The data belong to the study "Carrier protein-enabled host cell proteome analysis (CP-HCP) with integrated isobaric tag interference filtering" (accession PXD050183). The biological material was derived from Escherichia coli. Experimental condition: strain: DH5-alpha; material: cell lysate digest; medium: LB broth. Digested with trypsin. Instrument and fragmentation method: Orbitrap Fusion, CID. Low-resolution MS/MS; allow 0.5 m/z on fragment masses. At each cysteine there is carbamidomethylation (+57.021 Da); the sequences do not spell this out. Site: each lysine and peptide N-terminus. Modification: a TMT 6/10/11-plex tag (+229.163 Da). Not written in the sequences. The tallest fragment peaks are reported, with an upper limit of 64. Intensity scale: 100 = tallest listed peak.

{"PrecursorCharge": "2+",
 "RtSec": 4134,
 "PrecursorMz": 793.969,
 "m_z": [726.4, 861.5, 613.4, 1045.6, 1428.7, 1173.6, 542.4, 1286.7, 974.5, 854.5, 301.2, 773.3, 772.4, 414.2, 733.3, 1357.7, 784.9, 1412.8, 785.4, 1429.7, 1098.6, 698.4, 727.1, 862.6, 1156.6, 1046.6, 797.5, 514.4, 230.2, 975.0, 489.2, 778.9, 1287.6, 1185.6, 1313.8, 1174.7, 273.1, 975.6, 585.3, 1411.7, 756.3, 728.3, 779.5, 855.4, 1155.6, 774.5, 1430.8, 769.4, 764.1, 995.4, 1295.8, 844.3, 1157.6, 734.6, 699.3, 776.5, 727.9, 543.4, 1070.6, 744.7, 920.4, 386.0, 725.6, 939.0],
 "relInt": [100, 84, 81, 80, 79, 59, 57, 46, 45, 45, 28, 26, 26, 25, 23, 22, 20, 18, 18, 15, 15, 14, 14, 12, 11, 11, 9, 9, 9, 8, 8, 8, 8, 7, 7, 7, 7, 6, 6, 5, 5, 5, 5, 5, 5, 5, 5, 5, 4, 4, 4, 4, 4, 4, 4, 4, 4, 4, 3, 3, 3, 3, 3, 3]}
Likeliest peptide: ALQAIAGPFSQVR
Reliability: 0.99
Modified residues: only the fixed ones
Elemental formula: C69[13C]4H120N19[15N]O19
Monoisotopic mass: 1585.9143 Da
Matched intensity: 79%
Bonds covered: 11 of 12
Labelled peaks: 726.4 b5 | 861.5 y8 | 613.4 b4 | 1045.6 y10 | 1173.6 y11 | 542.4 b3 | 1286.7 y12 | 974.5 y9 | 854.5 b7 | 301.2 b1 | 773.3 y7-NH3 | 772.4 y7-H2O | 414.2 b2 | 733.3 y6 | 784.9 p-H2O^2+ | 1412.8 b12 | 1098.6 b9 | 698.4 a5 | 862.6 y8 13C | 1156.6 y11-NH3 | 1046.6 y10 13C | 797.5 b6 | 514.4 a3 or y10-H2O^2+ | 489.2 y4 | 1287.6 y12 13C | 1185.6 b10 | 1313.8 b11 | 1174.7 y11 13C | 273.1 a1 | 585.3 a4 | 779.5 b6-H2O | 855.4 b7 13C | 1155.6 y11-H2O | 774.5 y7-NH3 13C | 769.4 a6 | 1295.8 b11-H2O | 543.4 b3 13C | 1070.6 a9